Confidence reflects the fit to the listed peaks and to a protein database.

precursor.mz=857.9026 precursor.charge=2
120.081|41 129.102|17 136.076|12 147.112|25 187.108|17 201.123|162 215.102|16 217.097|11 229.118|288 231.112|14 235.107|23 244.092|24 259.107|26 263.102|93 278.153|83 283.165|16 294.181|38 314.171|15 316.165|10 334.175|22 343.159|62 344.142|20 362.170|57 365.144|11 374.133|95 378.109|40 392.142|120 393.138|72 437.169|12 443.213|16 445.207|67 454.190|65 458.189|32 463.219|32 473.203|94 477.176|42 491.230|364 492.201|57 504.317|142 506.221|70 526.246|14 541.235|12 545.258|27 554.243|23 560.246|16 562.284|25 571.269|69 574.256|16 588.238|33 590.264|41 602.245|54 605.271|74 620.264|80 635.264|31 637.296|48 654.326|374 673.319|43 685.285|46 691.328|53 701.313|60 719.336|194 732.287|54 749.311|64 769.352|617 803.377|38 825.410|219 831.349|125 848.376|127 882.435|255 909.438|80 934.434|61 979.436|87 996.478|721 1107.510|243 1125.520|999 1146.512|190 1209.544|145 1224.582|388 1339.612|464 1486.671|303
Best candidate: VEFDVENIDYNVMK, 99%
Mods: none | Theoretical neutral mass: 1713.7920 Da | Share of listed intensity explained: 66% | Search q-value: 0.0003 | Protein match: glutathione transferase (PPAR00522_LOCUS13798, A0A7S0V6R1) | Location: 27-40 | Precursor neutral mass: 1713.791 Da | Stretches of unproven order: V1-E2, Y10-V12
Annotated peaks:
y1: 147.112
y2: 278.153
y5: 654.326
y6: 769.352
y7: 882.435
y8: 996.478
y9: 1125.520
y10: 1224.582
y11: 1339.612
y12: 1486.671
b2: 229.118
y1-H2O: 129.102
y5-NH3: 637.296
y9-H2O: 1107.510
b4-H2O: 473.203
b6-H2O: 701.313
a2: 201.123
DV-CO internal: 187.108
DV internal: 215.102
FD-CO internal: 235.107
EN internal: 244.092
FD internal: 263.102
VEN internal: 343.159
DVE internal: 344.142
FDV internal: 362.170
EFD-H2O internal: 374.133
EFD internal: 392.142
DYN internal: 393.138
DVEN internal: 458.189
NIDY internal: 506.221
F immonium: 120.081
Y immonium: 136.076

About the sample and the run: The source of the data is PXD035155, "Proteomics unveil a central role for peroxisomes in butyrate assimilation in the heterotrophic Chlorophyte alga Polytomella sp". The material is from Polytomella sp. SAG 198.80. Total cell proteins stacked in 12% SDS-PAGE, in-gel trypsin digestion; nanoLC-MS/MS on Ultimate 3000 RSLCnano with C18 column (80 min gradient) and Q Exactive HF; label-free MS1 quantification. Conditions of this sample: strain: SAG 198.80; material: cells; medium: HBP medium with butyrate (1 gC/L); time: exponential growth phase. For digestion, trypsin was used. The instrument in this experiment was Q Exactive HF.